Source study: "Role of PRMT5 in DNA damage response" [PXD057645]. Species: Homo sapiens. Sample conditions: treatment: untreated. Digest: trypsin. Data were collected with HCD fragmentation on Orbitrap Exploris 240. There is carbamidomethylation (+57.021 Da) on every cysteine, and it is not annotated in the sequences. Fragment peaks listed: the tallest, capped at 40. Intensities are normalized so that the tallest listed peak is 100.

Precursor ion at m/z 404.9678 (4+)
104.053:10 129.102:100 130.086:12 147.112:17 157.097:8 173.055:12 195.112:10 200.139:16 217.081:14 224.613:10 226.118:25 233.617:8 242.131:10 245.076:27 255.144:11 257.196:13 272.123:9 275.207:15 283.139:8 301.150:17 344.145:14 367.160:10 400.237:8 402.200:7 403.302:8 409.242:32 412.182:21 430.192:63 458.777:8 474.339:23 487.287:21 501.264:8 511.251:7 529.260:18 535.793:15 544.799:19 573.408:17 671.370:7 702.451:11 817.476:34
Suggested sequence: KGDEVDGVDEVAKKK (confidence 0.99)
Molecular formula: C68H117N19O26; Calculated mass: 1615.8417 Da; Precursor error: +0.2 ppm; Explained intensity: 86%; Backbone bonds with an ion: 12 of 14; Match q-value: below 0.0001; Protein match: Poly [ADP-ribose] polymerase 1 (PARP1, P09874); Residues: 209-223; Organism: Homo sapiens; Order not fixed by the main ion series: K1-D3
Labelled peaks:
129.102 y1-H2O
130.086 y1-NH3
147.112 y1
157.097 int GV
173.055 int GD
200.139 int AK
217.081 int DE-CO
245.076 int DE
257.196 y2-H2O
272.123 int VDG
275.207 y2
283.139 b3-H2O
301.150 b3
344.145 int DEV
400.237 y7-H2O++
402.200 a4
403.302 y3
409.242 y7++
412.182 b4-H2O
430.192 b4
458.777 y8++
474.339 y4
487.287 y9++
501.264 a5
511.251 b5-H2O
529.260 b5
535.793 y10-H2O++
544.799 y10++
573.408 y5
702.451 y6
817.476 y7